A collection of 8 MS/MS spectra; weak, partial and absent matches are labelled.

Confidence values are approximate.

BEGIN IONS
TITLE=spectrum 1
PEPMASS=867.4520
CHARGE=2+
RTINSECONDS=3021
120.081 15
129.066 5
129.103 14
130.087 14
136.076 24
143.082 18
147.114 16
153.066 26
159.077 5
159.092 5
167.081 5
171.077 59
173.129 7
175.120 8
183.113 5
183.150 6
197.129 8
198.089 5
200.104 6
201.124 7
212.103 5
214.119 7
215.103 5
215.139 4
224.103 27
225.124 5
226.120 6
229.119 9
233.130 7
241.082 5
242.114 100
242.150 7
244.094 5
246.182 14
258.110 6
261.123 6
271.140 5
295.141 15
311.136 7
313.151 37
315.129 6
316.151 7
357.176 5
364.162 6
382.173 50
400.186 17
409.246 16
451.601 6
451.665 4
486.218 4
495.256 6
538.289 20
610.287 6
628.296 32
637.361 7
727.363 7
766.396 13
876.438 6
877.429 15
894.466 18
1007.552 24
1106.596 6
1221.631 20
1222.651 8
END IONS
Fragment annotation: {"129.066": "internal GA", "129.103": "y1-H2O", "130.087": "y1-NH3", "136.076": "Imm-Y", "143.082": "a2", "147.114": "y1", "153.066": "b2-H2O", "159.077": "internal AS", "171.077": "b2", "173.129": "internal SL-CO", "183.113": "internal SL-H2O", "200.104": "internal GAA", "201.124": "internal SL", "214.119": "a3", "215.103": "internal DV", "224.103": "b3-H2O", "229.119": "internal LD", "242.114": "b3", "242.150": "internal IQ", "246.182": "y2", "258.110": "internal QE", "295.141": "b4-H2O", "313.151": "b4", "316.151": "internal SLD", "357.176": "internal QEV", "382.173": "b5-H2O", "400.186": "b5", "409.246": "y3", "486.218": "internal QEVE", "495.256": "b6-H2O", "538.289": "y4", "610.287": "b7-H2O", "628.296": "b7", "637.361": "y5", "727.363": "b8", "766.396": "y6", "876.438": "y7-H2O", "877.429": "y7-NH3", "894.466": "y7", "1007.552": "y8", "1221.631": "y10"}
Call: (+42.01)-AGAASLDVIQEVEYVK (fairly confident, 90%)

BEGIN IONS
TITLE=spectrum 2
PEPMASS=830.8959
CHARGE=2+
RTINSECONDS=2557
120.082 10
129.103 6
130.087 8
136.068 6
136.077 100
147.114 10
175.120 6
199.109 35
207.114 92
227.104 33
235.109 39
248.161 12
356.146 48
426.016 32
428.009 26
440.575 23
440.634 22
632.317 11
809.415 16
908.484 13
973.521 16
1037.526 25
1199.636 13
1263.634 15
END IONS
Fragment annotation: {"120.082": "Imm-F", "129.103": "y1-H2O", "130.087": "y1-NH3", "136.077": "Imm-Y", "147.114": "y1", "199.109": "internal PE-CO", "207.114": "a2", "227.104": "internal PE", "235.109": "b2", "248.161": "y2", "356.146": "internal PEE", "632.317": "y11++", "809.415": "y7", "908.484": "y8", "1037.526": "y9", "1263.634": "y11"}
Call: SFYPEEVS(+27.99)SM(+15.99)VLTK (tentative, 45%); alternatively SFYPEEVSS(+27.99)M(+15.99)VLTK (tentative, 45%)
The fragments leave the site open.

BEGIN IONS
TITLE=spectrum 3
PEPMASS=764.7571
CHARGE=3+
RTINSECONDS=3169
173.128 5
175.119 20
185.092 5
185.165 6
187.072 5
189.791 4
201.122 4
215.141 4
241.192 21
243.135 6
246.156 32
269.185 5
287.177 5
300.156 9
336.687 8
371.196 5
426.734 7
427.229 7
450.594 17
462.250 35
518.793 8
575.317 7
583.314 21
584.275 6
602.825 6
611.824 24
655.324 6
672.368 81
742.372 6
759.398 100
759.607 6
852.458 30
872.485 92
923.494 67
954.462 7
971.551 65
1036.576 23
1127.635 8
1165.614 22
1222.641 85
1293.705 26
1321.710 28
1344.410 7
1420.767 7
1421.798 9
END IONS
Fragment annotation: {"173.128": "internal LS-CO", "175.119": "y1", "185.092": "internal SP", "187.072": "internal DA", "201.122": "internal LS", "215.141": "internal LE-CO", "241.192": "a2", "243.135": "internal LE", "246.156": "y2", "269.185": "b2", "300.156": "internal DAL", "336.687": "y6++", "371.196": "y7-H2O++", "426.734": "b7++", "462.250": "b8++", "518.793": "b9++", "575.317": "y5", "583.314": "b10++", "602.825": "b11-H2O++", "611.824": "b11++", "672.368": "y6", "742.372": "y7-NH3", "759.398": "y7", "852.458": "b7", "872.485": "y8", "923.494": "b8", "971.551": "y9", "1036.576": "b9", "1127.635": "y11", "1165.614": "b10", "1222.641": "b11", "1321.710": "b12", "1420.767": "b13"}
Call: (+42.01)-LLSRPQDALEGVVLSPSLEAR (leaning, 75%)

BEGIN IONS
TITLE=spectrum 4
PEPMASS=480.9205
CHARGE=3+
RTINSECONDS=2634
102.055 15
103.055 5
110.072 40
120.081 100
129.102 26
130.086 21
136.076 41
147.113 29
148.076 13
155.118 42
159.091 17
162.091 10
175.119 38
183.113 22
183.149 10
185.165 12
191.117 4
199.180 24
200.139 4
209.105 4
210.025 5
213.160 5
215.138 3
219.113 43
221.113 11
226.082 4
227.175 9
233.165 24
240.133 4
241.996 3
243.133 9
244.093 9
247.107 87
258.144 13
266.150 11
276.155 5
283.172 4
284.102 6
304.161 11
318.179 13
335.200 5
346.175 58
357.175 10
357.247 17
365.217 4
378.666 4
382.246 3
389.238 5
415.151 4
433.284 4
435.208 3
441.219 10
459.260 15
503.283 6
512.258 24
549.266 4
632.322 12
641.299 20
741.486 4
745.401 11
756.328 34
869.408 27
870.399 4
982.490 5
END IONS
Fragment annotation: {"102.055": "Imm-E", "110.072": "Imm-H", "136.076": "Imm-Y", "162.091": "a1", "175.119": "y1", "185.165": "internal VI-CO", "199.180": "internal II-CO", "209.105": "internal AH", "213.160": "internal VI", "219.113": "a2", "221.113": "y3++", "227.175": "internal II", "247.107": "b2", "304.161": "y2", "318.179": "a3", "346.175": "b3", "378.666": "y6++", "435.208": "y7++", "441.219": "y3", "459.260": "b4", "512.258": "y4", "641.299": "y5", "756.328": "y6", "869.408": "y7", "982.490": "y8"}
Call: (+26.02)-YGVIILDEAHER (fairly confident, 90%)

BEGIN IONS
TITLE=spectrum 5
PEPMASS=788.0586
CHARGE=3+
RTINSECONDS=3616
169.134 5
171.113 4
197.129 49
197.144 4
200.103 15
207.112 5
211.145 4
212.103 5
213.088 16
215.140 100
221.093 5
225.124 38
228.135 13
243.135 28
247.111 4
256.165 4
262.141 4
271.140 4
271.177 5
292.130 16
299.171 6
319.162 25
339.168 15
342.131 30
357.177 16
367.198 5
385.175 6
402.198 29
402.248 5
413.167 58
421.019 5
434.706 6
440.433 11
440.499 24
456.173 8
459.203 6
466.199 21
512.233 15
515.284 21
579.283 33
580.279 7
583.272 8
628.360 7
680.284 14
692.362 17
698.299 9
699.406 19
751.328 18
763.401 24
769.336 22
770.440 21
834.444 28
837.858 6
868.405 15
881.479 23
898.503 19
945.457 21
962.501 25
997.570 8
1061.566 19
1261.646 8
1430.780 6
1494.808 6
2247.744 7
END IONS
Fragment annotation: {"171.113": "internal AV", "200.103": "internal QA", "212.103": "internal NP", "213.088": "internal PD", "215.140": "a2", "221.093": "internal YG", "225.124": "b2-H2O", "228.135": "internal IN", "243.135": "b2", "256.165": "internal AAI", "262.141": "y2", "271.140": "internal QAA", "292.130": "internal AYG", "299.171": "internal AVQ", "319.162": "y3", "339.168": "b3-H2O", "342.131": "internal PDE", "357.177": "b3", "402.198": "y4-CH4SO", "413.167": "internal PDEA", "456.173": "internal NPDE", "466.199": "y4", "512.233": "internal PDEAV", "515.284": "y5-CH4SO", "579.283": "y5", "583.272": "internal PDEAVA", "680.284": "b6-H2O", "692.362": "y6", "698.299": "b6", "699.406": "y7-CH4SO", "751.328": "b7-H2O", "763.401": "y7", "769.336": "b7", "770.440": "y8-CH4SO", "834.444": "y8", "868.405": "b8", "898.503": "y9-CH4SO", "962.501": "y9", "997.570": "y10-CH4SO", "1061.566": "y10"}
Call: (+42.01)-SINPDEAVAYGAAVQAAILM(+15.99)GDK (fairly confident, 90%)

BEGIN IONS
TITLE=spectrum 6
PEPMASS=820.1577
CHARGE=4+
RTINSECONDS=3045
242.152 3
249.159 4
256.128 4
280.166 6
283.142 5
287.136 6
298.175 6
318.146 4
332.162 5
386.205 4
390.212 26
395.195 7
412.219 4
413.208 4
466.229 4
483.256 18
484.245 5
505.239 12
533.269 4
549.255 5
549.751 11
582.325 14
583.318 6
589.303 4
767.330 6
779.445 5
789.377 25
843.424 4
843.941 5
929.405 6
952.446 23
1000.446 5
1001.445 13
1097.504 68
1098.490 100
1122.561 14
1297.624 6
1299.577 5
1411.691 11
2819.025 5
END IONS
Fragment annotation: {"280.166": "internal PVT-H2O", "287.136": "internal TNA", "298.175": "internal PVT", "318.146": "internal GYP", "332.162": "internal PAY", "386.205": "internal VTNA", "390.212": "y3", "395.195": "b7++", "412.219": "internal PVTN", "483.256": "internal PVTNA", "505.239": "y4", "533.269": "b9++", "549.751": "y9++", "582.325": "internal PVTNAV", "589.303": "b5", "767.330": "y6", "789.377": "b7", "952.446": "b8", "1001.445": "y8", "1098.490": "y9", "1122.561": "b10", "1411.691": "y12"}
Call: M(+15.99)KEIAEAYLGYPVTNAVITVPAYFN(+0.98)DSQR (tentative, 45%); alternatively M(+15.99)KEIAEAYLGYPVTN(+0.98)AVITVPAYFNDSQR (doubtful, 25%); alternatively M(+15.99)KEIAEAYLGYPVTNAVITVPAYFNDSQR selected as M+1 (doubtful, 10%)

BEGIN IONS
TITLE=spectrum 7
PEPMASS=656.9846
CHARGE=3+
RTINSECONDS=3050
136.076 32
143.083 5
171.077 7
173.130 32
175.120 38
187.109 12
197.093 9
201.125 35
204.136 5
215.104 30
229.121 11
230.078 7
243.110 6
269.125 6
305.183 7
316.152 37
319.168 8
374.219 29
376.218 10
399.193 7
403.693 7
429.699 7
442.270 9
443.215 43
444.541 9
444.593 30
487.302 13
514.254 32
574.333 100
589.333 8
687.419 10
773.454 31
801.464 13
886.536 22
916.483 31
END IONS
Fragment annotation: {"136.076": "Imm-Y", "173.130": "internal SI-CO", "175.120": "y1", "187.109": "a2", "197.093": "b2-H2O", "201.125": "internal SI", "215.104": "b2", "229.121": "internal ID", "230.078": "internal DN", "316.152": "internal SID", "374.219": "y3", "443.215": "b4", "487.302": "y4", "514.254": "b5", "574.333": "y5", "687.419": "y6", "801.464": "y7", "916.483": "y8"}
Call: (+26.02)-TSIDAYDNFDNISLAQR (fairly confident, 90%)

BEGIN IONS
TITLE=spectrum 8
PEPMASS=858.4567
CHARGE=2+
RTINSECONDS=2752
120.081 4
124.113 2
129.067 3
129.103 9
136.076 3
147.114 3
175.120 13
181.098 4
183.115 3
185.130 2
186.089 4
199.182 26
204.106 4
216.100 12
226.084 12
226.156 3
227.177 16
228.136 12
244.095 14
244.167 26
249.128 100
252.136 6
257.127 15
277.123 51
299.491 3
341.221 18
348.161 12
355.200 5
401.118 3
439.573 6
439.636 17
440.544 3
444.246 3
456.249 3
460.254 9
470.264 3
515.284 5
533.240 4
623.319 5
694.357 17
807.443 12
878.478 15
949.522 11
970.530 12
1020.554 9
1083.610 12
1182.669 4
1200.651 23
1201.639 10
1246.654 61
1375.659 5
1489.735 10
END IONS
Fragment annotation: {"136.076": "Imm-Y", "175.120": "y1", "199.182": "a2", "227.177": "b2", "341.221": "b3", "460.254": "y4", "470.264": "b4", "623.319": "y5", "694.357": "y6", "807.443": "y7", "878.478": "y8", "949.522": "y9", "1020.554": "y10", "1246.654": "y12", "1489.735": "y14"}
Call: IINEPT(+27.99)AAAIAYGLDR (fairly confident, 90%)

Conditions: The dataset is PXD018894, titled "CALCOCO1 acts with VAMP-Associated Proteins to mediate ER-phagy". Sample from Homo sapiens. Enzymatic digestion was performed using trypsin. Tandem mass spectra were obtained on Q Exactive by means of HCD fragmentation.